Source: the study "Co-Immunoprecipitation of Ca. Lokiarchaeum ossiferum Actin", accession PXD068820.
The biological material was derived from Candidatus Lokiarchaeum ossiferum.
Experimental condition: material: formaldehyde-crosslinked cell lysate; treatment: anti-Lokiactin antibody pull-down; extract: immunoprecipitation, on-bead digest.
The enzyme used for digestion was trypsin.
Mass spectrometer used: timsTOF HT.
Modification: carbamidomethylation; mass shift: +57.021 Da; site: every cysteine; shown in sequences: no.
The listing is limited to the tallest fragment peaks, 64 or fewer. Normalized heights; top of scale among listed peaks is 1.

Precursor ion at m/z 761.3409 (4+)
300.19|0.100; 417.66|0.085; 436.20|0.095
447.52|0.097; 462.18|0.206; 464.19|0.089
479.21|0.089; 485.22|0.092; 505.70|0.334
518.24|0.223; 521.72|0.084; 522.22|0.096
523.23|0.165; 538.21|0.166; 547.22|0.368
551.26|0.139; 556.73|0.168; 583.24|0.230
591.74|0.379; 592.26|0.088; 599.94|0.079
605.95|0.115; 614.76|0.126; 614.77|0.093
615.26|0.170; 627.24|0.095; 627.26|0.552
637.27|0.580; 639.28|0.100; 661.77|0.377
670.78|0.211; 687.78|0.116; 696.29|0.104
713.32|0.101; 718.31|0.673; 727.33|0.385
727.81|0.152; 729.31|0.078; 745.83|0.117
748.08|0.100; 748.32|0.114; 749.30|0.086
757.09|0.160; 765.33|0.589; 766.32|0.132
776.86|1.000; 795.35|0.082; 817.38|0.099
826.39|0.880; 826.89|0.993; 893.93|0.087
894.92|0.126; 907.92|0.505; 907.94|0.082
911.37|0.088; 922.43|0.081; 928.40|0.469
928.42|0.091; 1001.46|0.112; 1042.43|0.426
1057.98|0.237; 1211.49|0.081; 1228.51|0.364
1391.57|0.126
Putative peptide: AHHCGMGTASTAASIVVYWNYQNSTCR - secure
Formula: C128H192N40O41S3 | Calculated monoisotopic mass: 3041.3331 Da | Mass error: +0.5 ppm | Bonds covered: 15 of 26 | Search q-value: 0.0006 | Protein: Protease 1 (P15636) | Position in protein: 260-286 | Species: Achromobacter lyticus | Cleavage: one end was not made by the enzyme
Matched peaks: {"436.20": "y3", "523.23": "y4", "637.27": "y5", "765.33": "y6", "928.40": "y7", "1042.43": "y8", "521.72": "y8^2", "1228.51": "y9", "614.77": "y9^2", "1391.57": "y10", "696.29": "y10^2", "745.83": "y11^2", "795.35": "y12^2", "462.18": "b9^2", "505.70": "b10^2", "591.74": "b12^2", "627.26": "b13^2", "670.78": "b14^2", "447.52": "b14^3", "727.33": "b15^2", "485.22": "b15^3", "776.86": "b16^2", "518.24": "b16^3", "826.39": "b17^2", "551.26": "b17^3", "907.92": "b18^2", "1057.98": "b20^2", "911.37": "y7-17", "1211.49": "y9-17", "687.78": "y10-17^2", "922.43": "y15-17^2", "417.66": "b8-18^2", "547.22": "b11-18^2", "661.77": "b14-18^2", "718.31": "b15-18^2", "817.38": "b17-18^2", "757.09": "parent-17^4", "300.19": "int(SIV)", "464.19": "int(YWN)", "522.22": "y8^2 isotope", "826.89": "b17^2 isotope"}